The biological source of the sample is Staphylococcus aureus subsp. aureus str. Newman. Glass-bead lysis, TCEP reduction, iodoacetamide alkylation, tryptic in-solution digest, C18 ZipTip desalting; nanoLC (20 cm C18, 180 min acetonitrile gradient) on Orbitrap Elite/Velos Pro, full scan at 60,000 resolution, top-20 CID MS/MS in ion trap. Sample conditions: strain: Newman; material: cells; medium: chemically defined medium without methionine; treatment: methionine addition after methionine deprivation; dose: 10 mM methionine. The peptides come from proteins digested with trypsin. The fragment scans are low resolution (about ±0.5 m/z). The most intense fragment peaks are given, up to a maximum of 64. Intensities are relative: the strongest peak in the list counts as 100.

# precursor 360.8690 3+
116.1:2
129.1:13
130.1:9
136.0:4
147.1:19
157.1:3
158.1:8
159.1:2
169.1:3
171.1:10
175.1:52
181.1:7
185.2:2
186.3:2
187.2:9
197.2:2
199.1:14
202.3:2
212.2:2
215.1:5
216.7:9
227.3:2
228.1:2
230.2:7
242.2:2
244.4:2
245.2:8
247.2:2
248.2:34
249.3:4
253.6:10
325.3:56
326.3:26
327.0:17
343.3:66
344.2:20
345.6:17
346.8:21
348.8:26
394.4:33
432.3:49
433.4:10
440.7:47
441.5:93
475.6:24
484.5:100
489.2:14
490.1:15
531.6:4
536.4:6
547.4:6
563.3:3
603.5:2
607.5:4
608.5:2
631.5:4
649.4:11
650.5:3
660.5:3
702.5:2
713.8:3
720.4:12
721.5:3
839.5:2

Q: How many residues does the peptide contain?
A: Length: 9 residues.

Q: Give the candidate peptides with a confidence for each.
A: IKEYDALTK (99%)

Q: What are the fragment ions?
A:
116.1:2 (n/a)
129.1:13 (y1-H2O)
130.1:9 (n/a)
136.0:4 (Imm-Y)
147.1:19 (y1)
157.1:3 (n/a)
158.1:8 (n/a)
159.1:2 (n/a)
169.1:3 (n/a)
171.1:10 (n/a)
175.1:52 (n/a)
181.1:7 (y3++)
185.2:2 (n/a)
186.3:2 (n/a)
187.2:9 (n/a)
197.2:2 (n/a)
199.1:14 (n/a)
202.3:2 (n/a)
212.2:2 (n/a)
215.1:5 (n/a)
216.7:9 (y4++)
227.3:2 (n/a)
228.1:2 (n/a)
230.2:7 (y2-H2O)
242.2:2 (b2)
244.4:2 (n/a)
245.2:8 (n/a)
247.2:2 (n/a)
248.2:34 (y2)
249.3:4 (n/a)
253.6:10 (n/a)
325.3:56 (b5++)
326.3:26 (n/a)
327.0:17 (n/a)
343.3:66 (a3)
344.2:20 (n/a)
345.6:17 (n/a)
346.8:21 (y6-H2O++)
348.8:26 (n/a)
394.4:33 (n/a)
432.3:49 (y4)
433.4:10 (y4 isotope)
440.7:47 (n/a)
441.5:93 (n/a)
475.6:24 (y8-H2O++)
484.5:100 (y8++)
489.2:14 (n/a)
490.1:15 (n/a)
531.6:4 (n/a)
536.4:6 (n/a)
547.4:6 (y5)
563.3:3 (n/a)
603.5:2 (n/a)
607.5:4 (n/a)
608.5:2 (n/a)
631.5:4 (n/a)
649.4:11 (b5)
650.5:3 (b5 isotope)
660.5:3 (n/a)
702.5:2 (b6-H2O)
713.8:3 (n/a)
720.4:12 (b6)
721.5:3 (b6 isotope)
839.5:2 (y7)

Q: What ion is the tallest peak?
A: Identity of m/z 484.5: y8++ - the last 8 residues (KEYDALTK), charge 2+.

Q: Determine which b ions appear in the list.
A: b2, b5 and b6.

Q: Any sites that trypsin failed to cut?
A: 1 missed, following K2.

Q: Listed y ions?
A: y1, y2, y3, y4, y5, y7 and y8.